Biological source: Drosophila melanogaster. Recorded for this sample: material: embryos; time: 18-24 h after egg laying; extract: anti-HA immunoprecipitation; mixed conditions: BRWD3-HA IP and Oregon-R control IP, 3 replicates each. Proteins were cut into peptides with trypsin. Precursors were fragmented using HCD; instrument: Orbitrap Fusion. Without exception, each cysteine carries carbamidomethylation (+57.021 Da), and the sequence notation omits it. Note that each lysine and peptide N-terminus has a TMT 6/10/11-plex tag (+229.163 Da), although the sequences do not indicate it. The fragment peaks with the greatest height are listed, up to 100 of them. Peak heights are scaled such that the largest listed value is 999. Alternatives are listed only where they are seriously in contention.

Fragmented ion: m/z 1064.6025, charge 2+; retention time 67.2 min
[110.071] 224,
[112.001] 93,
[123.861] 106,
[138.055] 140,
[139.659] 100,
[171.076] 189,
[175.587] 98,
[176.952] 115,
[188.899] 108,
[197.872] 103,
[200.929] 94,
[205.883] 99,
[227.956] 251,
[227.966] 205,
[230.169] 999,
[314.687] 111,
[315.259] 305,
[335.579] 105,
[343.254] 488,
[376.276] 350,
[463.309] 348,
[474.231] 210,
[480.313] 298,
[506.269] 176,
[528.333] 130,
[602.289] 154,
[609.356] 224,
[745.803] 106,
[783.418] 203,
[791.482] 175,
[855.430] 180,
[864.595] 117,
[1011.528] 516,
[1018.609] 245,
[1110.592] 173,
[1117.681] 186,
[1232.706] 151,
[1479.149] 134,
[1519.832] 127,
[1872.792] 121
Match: IHESSIDVLNNTLSK (0.99)
Chemical formula: C87[13C]8H160N22[15N]2O30
Calculated mass: 2127.1941 Da
Precursor mass error: -1.7 ppm
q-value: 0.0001
Protein match: Kinesin-like protein (pav, Q8SXT9)
Position in protein: 592-606
Species: Drosophila melanogaster
Measured neutral mass: 2127.190 Da
Order taken from the database: L9-N10, N11-L13
Identified fragments: 376.276 y1+ +K, 463.309 y2+ +S, 791.482 y5+ +NTL, 1018.609 y7+ +LN, 1117.681 y8+ +V, 1232.706 y9+ +D, 343.254 b1+ +I, 480.313 b2+ +H, 609.356 b3+ +E, 783.418 b5+ +SS, 1011.528 b7+ +ID, 506.269 b7++, 1110.592 b8+ +V, 315.259 a1+, 110.071 H immonium, 230.169 whole tag